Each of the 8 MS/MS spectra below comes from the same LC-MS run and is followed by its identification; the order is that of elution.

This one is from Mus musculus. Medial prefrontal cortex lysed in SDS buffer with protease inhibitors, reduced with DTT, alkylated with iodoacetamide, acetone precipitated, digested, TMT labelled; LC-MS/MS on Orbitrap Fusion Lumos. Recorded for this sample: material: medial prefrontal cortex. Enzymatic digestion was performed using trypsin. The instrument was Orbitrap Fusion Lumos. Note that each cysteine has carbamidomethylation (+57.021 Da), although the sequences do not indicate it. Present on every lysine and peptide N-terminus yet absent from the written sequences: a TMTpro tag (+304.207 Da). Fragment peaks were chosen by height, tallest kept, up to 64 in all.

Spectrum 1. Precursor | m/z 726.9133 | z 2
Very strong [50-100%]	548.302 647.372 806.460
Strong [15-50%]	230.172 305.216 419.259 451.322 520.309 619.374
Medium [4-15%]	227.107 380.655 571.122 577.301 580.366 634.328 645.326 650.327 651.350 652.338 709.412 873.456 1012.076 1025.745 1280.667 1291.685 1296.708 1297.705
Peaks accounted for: 305.216: cleaved tag; 419.259: b1; 451.322: y1; 520.309: a2; 548.302: b2; 580.366: y2; 619.374: a3; 647.372: b3; 709.412: y3; 806.460: y4
Peptide call: NEVPEEK (0.99)
Molecular formula: C51[13C]14H107N11[15N]4O21; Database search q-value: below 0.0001; Precursor neutral mass: 1451.812 Da; Order taken from the database: none

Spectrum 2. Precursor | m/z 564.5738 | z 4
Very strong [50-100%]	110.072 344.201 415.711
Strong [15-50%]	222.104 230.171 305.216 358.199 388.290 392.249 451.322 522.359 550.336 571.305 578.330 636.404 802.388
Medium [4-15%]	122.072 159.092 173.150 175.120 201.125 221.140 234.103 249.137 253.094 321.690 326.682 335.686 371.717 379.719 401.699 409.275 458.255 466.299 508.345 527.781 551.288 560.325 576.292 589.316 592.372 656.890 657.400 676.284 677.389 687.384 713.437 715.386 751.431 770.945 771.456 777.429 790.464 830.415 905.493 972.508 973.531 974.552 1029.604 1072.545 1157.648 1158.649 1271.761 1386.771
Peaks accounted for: 110.072: H immonium; 159.092: W immonium; 253.094: internal HD; 305.216: cleaved tag; 358.199: b3^2; 392.249: b1; 415.711: b4^2; 451.322: y1; 522.359: y2; 550.336: a2; 578.330: b2; 592.372: y5^2; 636.404: y3; 656.890: y6^2; 713.437: y7^2; 715.386: b3; 751.431: y4; 770.945: y8^2; 790.464: internal DIEK; 830.415: b4; 1072.545: b6
Peptide call: SWHDIEKDNAK (0.99)
Molecular formula: C82[13C]21H162N20[15N]6O29; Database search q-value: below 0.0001; Precursor neutral mass: 2254.266 Da; Order taken from the database: none

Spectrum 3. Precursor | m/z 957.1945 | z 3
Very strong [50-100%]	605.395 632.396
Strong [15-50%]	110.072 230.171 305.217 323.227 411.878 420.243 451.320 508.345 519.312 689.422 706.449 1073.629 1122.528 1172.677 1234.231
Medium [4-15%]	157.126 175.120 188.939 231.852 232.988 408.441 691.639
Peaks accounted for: 110.072: H immonium; 305.217: cleaved tag; 420.243: b1; 451.320: y1; 508.345: y2; 519.312: b2; 605.395: y3; 632.396: b3; 689.422: b4; 706.449: y4; 1073.629: b8; 1172.677: b9
Peptide call: DVLGPSTVVANSDEPQHLTPGK (0.90)
Molecular formula: C113[13C]14H207N29[15N]4O41; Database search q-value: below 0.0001; Precursor neutral mass: 2868.562 Da; Order taken from the database: P5-V8, A10-L18

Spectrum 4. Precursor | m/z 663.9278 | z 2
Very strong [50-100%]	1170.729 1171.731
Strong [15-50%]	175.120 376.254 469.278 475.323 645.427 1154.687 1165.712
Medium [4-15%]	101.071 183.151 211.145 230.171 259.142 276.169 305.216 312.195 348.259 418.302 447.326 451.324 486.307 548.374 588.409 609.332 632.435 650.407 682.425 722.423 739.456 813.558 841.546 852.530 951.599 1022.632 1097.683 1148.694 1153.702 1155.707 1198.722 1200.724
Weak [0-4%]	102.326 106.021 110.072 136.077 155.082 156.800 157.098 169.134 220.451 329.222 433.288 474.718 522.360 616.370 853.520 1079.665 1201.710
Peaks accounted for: 175.120: y1; 259.142: y2-17; 276.169: y2; 305.216: cleaved tag; 312.195: internal PLT; 348.259: a1; 376.254: b1; 447.326: a2; 469.278: y4-17; 475.323: b2; 486.307: y4; 588.409: b3; 645.427: b4; 682.425: y6; 722.423: y7-17; 739.456: y7; 813.558: a6; 841.546: b6; 852.530: y8; 951.599: y9
Peptide call: AVLGPVPLTR (0.99)
Molecular formula: C55[13C]7H108N14[15N]2O15; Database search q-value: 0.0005; Precursor neutral mass: 1325.841 Da; Order taken from the database: P5-V6, P7-L8

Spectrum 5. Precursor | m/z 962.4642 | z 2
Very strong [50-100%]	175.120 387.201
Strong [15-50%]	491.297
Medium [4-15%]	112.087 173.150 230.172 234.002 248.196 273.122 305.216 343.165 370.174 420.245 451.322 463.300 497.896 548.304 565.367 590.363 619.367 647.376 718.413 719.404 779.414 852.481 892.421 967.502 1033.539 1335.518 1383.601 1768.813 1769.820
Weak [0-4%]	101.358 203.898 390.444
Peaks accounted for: 112.087: R-17 immonium; 175.120: y1; 273.122: y2-17; 305.216: cleaved tag; 370.174: y3-17; 387.201: y3; 463.300: a1; 491.297: b1; 590.363: b2; 719.404: b3; 1033.539: b6
Peptide call: WVEENAGAFGGDPDR (0.90)
Molecular formula: C78[13C]7H123N21[15N]2O28; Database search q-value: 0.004; Precursor neutral mass: 1922.914 Da; Order taken from the database: E4-A6, G7-D12, P13-D14

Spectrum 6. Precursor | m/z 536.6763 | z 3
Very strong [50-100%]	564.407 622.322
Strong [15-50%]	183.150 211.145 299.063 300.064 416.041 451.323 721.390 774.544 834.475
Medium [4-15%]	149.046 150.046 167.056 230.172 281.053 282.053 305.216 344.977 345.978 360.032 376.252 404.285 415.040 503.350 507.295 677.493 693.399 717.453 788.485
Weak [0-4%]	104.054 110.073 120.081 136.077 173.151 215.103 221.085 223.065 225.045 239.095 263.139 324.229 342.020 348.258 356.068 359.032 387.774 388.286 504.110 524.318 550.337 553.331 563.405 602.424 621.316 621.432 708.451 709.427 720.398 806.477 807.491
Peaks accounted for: 104.054: M immonium; 183.150: internal LP-28; 211.145: internal LP; 215.103: internal DV; 305.216: cleaved tag; 324.229: internal LPI; 348.258: a1; 376.252: b1; 387.774: y4^2; 451.323: y1; 507.295: b2; 564.407: y2; 622.322: b3; 677.493: y3; 693.399: a4; 721.390: b4; 774.544: y4; 806.477: a5; 834.475: b5
Peptide call: AMDVLPILK (0.99)
Molecular formula: C62[13C]14H132N12[15N]4O18S; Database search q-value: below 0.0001; Precursor neutral mass: 1607.007 Da; Order taken from the database: none
Another precursor seems to contribute: VVVDALSGLK [z=3] - 503.350: b2; 602.424: b3; 621.432: y3; 717.453: b4; 788.485: b5

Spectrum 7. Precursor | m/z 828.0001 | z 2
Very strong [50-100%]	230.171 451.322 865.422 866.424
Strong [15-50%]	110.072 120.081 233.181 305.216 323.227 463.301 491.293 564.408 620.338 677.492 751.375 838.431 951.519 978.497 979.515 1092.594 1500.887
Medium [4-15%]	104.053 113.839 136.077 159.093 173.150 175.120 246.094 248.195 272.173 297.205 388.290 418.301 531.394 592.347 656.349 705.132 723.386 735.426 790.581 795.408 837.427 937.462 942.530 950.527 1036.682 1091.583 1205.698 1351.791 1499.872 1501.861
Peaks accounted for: 104.053: M immonium; 159.093: W immonium; 305.216: cleaved tag; 451.322: y1; 463.301: a1; 491.293: b1; 564.408: y2; 592.347: a2; 620.338: b2; 677.492: y3; 723.386: a3; 751.375: b3; 790.581: y4; 837.427: a4; 865.422: b4; 866.424: b4 isotope; 978.497: b5; 1091.583: b6
Peptide call: WEMNILIK (0.99)
Molecular formula: C65[13C]14H129N13[15N]4O18S; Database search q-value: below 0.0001; Precursor neutral mass: 1653.986 Da; Order taken from the database: none

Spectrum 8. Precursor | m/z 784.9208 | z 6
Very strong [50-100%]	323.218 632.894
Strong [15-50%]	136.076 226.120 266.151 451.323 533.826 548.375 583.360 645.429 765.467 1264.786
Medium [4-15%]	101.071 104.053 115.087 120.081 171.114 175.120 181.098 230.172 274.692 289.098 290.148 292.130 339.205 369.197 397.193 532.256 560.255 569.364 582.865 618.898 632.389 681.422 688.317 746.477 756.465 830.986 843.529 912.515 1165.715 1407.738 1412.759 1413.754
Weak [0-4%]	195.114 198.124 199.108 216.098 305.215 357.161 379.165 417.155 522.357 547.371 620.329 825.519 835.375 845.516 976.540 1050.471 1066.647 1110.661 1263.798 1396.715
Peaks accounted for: 101.071: Q immonium; 104.053: M immonium; 120.081: F immonium; 136.076: Y immonium; 171.114: internal GL; 181.098: internal PT-18; 195.114: internal PP; 198.124: internal PQ-28; 199.108: internal PT; 216.098: internal SQ; 226.120: internal PQ; 266.151: internal PPA; 274.692: y2^2; 289.098: internal CQ; 292.130: internal YQ; 305.215: cleaved tag; 323.218: y3^2; 339.205: internal PQL; 357.161: internal MPQ; 379.165: internal SQY; 397.193: internal PPAM; 417.155: internal CQQ; 451.323: y1; 533.826: b4^2; 548.375: y2; 560.255: internal PPAMY; 583.360: b5^2; 632.894: b6^2; 645.429: y3; 681.422: b7^2; 688.317: internal PPAMYQ; 746.477: y4; 756.465: b9-18^2; 765.467: b9^2; 825.519: y5-18; 830.986: b10^2; 843.529: y5; 912.515: b11^2; 1066.647: b4; 1165.715: b5; 1264.786: b6
Peptide call: KAEEVVPPAMYQFSQYVCQQTGLEMPQLPTPPK (0.90)
Molecular formula: C194[13C]21H338N44[15N]6O60S3; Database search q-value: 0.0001; Precursor neutral mass: 4703.481 Da; Order taken from the database: K1-E4, P8-A9, Q12-L28